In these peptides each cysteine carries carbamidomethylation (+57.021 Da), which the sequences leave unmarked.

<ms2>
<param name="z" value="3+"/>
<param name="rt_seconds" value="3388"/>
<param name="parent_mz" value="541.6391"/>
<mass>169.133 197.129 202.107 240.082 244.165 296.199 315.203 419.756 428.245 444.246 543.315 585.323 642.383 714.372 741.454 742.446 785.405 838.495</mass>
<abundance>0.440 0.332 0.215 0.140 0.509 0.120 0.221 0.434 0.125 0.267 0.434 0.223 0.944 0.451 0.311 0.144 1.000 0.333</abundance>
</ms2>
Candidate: KVEEVEAPVVVEAPK
Reliability: 0.99
Modifications: none | Calculated mass: 1621.8927 Da | Matched intensity: 86% | Backbone bonds with an ion: 9 of 14 | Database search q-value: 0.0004 | Protein match: Eukaryotic translation initiation factor 5B (BV898_02636, A0A1W0X7L1) | Species: Hypsibius exemplaris | Precursor neutral mass: 1621.895 Da
Explained peaks:
PV-CO internal: 169.133
PV internal: 197.129
y2: 244.165
PVV internal: 296.199
y3: 315.203
y8++: 419.756
y4: 444.246
y5: 543.315
b5: 585.323
y6: 642.383
b6: 714.372
y7: 741.454
b7: 785.405

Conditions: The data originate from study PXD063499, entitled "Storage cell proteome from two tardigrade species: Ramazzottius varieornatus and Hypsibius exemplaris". The study's record names Ramazzottius varieornatus and Hypsibius exemplaris. Experimental condition: material: storage cells; treatment: starved 48 h. Protein cleavage by trypsin. Mass spectrometer: Orbitrap Exploris 480. Fragmentation method: HCD.